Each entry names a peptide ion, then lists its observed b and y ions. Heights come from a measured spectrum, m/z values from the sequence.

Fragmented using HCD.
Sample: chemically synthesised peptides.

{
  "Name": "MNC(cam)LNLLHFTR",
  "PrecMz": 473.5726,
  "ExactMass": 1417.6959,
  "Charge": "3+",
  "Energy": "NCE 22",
  "peak_mz": [175.119, 246.091, 276.167, 280.651, 337.193, 393.735, 406.121, 423.235, 450.756, 507.298, 560.294, 587.313, 644.335, 673.378, 746.332, 900.505],
  "int": [3, 21, 2, 11, 2, 1, 5, 8, 18, 19, 17, 92, 100, 9, 3, 5],
  "ion": ["y(1)", "b(2)", "y(2)", "y(4) 2+", "y(5) 2+", "y(6) 2+", "b(3)", "y(3)", "y(7) 2+", "y(8) 2+", "y(4)", "y(9) 2+", "y(10) 2+", "y(5)", "b(6)", "y(7)"]
}

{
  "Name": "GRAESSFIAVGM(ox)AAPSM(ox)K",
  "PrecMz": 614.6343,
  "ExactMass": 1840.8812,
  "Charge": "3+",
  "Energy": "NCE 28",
  "peak_mz": [147.113, 294.148, 368.175, 381.180, 384.175, 412.686, 424.717, 460.235, 462.220, 478.233, 501.242, 538.280, 549.270, 588.274, 611.798, 620.307, 647.316, 735.342, 767.343, 824.364, 848.426, 919.463, 923.432, 994.470, 1018.532, 1075.553],
  "int": [7, 3, 12, 8, 12, 10, 23, 29, 9, 100, 2, 11, 31, 11, 4, 29, 3, 90, 16, 77, 44, 96, 25, 20, 32, 11],
  "ion": ["y(1)", "y(2)", "b(7) 2+", "y(3)", "y(7) 2+", "y(8) 2+", "b(8) 2+", "b(9) 2+", "y(9) 2+", "y(4)", "b(5)", "b(11) 2+", "y(5)", "b(6)", "b(12) 2+", "y(6)", "b(13) 2+", "b(7)", "y(7)", "y(8)", "b(8)", "b(9)", "y(9)", "y(10)", "b(10)", "b(11)"]
}

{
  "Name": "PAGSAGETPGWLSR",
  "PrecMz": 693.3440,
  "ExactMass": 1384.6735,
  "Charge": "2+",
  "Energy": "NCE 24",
  "peak_mz": [169.097, 175.119, 226.119, 262.151, 313.151, 375.235, 384.188, 408.722, 441.209, 537.272, 561.314, 570.252, 580.788, 609.299, 618.336, 644.818, 671.299, 715.389, 768.352, 816.436, 945.479, 1002.500, 1011.453, 1073.537, 1124.537, 1160.569, 1217.591, 1288.628],
  "int": [43, 9, 28, 15, 36, 18, 37, 2, 6, 2, 2, 29, 2, 10, 5, 12, 42, 100, 2, 53, 17, 76, 4, 31, 7, 14, 48, 14],
  "ion": ["b(2)", "y(1)", "b(3)", "y(2)", "b(4)", "y(3)", "b(5)", "y(7) 2+", "b(6)", "y(10) 2+", "y(4)", "b(7)", "y(11) 2+", "y(12) 2+", "y(5)", "y(13) 2+", "b(8)", "y(6)", "b(9)", "y(7)", "y(8)", "y(9)", "b(11)", "y(10)", "b(12)", "y(11)", "y(12)", "y(13)"]
}

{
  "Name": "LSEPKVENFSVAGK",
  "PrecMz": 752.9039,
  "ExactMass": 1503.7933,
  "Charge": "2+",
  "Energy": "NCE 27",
  "peak_mz": [147.113, 201.123, 204.134, 275.171, 374.240, 539.798, 588.325, 652.846, 696.362, 722.383, 851.426, 950.494, 1078.589, 1131.568, 1175.642, 1230.636],
  "int": [9, 3, 17, 23, 3, 3, 100, 10, 16, 5, 16, 16, 4, 4, 27, 4],
  "ion": ["y(1)", "b(2)", "y(2)", "y(3)", "y(4)", "y(10) 2+", "y(11) 2+", "y(12) 2+", "y(13) 2+", "y(7)", "y(8)", "y(9)", "y(10)", "b(10)", "y(11)", "b(11)"]
}

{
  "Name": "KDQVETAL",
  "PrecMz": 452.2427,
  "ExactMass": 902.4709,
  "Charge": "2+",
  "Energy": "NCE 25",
  "peak_mz": [132.102, 203.139, 244.129, 300.653, 304.187, 351.177, 372.188, 386.695, 433.229, 471.256, 532.298, 600.299, 701.346, 772.384],
  "int": [73, 33, 3, 2, 9, 11, 5, 5, 4, 12, 1, 23, 47, 100],
  "ion": ["y(1)", "y(2)", "b(2)", "b(5) 2+", "y(3)", "b(6) 2+", "b(3)", "b(7) 2+", "y(4)", "b(4)", "y(5)", "b(5)", "b(6)", "b(7)"]
}

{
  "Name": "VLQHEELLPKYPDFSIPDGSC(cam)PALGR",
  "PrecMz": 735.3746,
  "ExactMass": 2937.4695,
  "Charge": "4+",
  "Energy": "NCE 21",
  "peak_mz": [175.119, 213.160, 232.140, 257.161, 337.176, 341.218, 345.224, 409.203, 416.262, 478.277, 481.769, 513.314, 515.243, 571.785, 599.645, 607.320, 659.656, 673.345, 697.351, 735.045, 760.377, 781.914, 809.395, 817.398, 849.446, 855.448, 876.406, 898.965, 909.446, 932.425, 940.454, 955.507, 962.531, 988.980, 1029.478, 1061.546, 1213.589],
  "int": [1, 1, 2, 2, 1, 1, 1, 1, 1, 1, 3, 11, 100, 2, 1, 1, 3, 3, 1, 10, 1, 2, 1, 7, 5, 2, 1, 11, 1, 3, 1, 17, 21, 1, 22, 1, 1],
  "ion": ["y(1)", "b(2)", "y(2)", "y(5) 2+", "y(6) 2+", "b(3)", "y(3)", "y(8) 2+", "y(4)", "b(4)", "b(8) 2+", "y(5)", "y(10) 2+", "y(11) 2+", "b(15) 3+", "b(5)", "y(18) 3+", "y(6)", "y(19) 3+", "y(20) 3+", "y(7)", "b(13) 2+", "b(21) 3+", "y(8)", "b(7)", "b(14) 2+", "y(16) 2+", "b(15) 2+", "y(24) 3+", "y(9)", "y(17) 2+", "b(16) 2+", "b(8)", "y(18) 2+", "y(10)", "b(18) 2+", "b(21) 2+"]
}

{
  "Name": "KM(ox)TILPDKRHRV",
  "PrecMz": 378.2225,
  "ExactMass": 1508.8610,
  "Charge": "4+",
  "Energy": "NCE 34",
  "peak_mz": [118.086, 276.138, 284.177, 303.179, 348.225, 377.185, 405.738, 411.246, 454.265, 461.263, 472.268, 490.269, 510.807, 550.318],
  "int": [1, 8, 2, 7, 100, 8, 12, 6, 86, 8, 10, 21, 10, 2],
  "ion": ["y(1)", "b(2)", "y(4) 2+", "y(7) 3+", "y(5) 2+", "b(3)", "y(6) 2+", "y(3)", "y(7) 2+", "y(11) 3+", "b(8) 2+", "b(4)", "y(8) 2+", "b(9) 2+"]
}

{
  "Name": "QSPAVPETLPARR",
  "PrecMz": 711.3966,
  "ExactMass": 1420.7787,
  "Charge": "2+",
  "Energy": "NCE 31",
  "peak_mz": [175.119, 216.098, 384.188, 470.272, 483.256, 499.310, 519.806, 603.851, 647.367, 713.442, 939.537, 1038.605, 1206.695, 1247.674],
  "int": [37, 9, 16, 29, 19, 12, 5, 100, 11, 14, 99, 3, 12, 11],
  "ion": ["y(1)", "b(2)", "b(4)", "y(8) 2+", "b(5)", "y(4)", "y(9) 2+", "y(11) 2+", "y(12) 2+", "y(6)", "y(8)", "y(9)", "y(11)", "b(12)"]
}

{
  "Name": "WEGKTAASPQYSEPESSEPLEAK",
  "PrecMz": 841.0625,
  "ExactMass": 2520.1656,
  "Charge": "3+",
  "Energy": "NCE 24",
  "peak_mz": [147.113, 218.150, 316.129, 347.193, 501.246, 528.759, 543.769, 557.329, 602.293, 610.291, 653.807, 673.330, 686.372, 718.328, 733.338, 744.367, 773.404, 831.400, 845.894, 860.436, 889.410, 960.447, 989.479, 1056.511, 1086.531, 1103.529, 1168.050, 1215.574, 1302.606, 1306.606, 1435.649, 1465.669],
  "int": [2, 7, 12, 3, 2, 13, 81, 21, 3, 13, 5, 4, 4, 13, 3, 9, 7, 21, 14, 13, 4, 2, 7, 16, 100, 6, 2, 9, 14, 3, 17, 5],
  "ion": ["y(1)", "y(2)", "b(2)", "y(3)", "b(4)", "b(10) 2+", "y(10) 2+", "y(5)", "b(5)", "b(11) 2+", "b(12) 2+", "b(6)", "y(6)", "b(13) 2+", "y(13) 2+", "b(7)", "y(7)", "b(8)", "y(15) 2+", "y(8)", "y(16) 2+", "y(18) 2+", "y(9)", "b(10)", "y(10)", "y(21) 2+", "y(22) 2+", "y(11)", "y(12)", "b(12)", "b(13)", "y(13)"]
}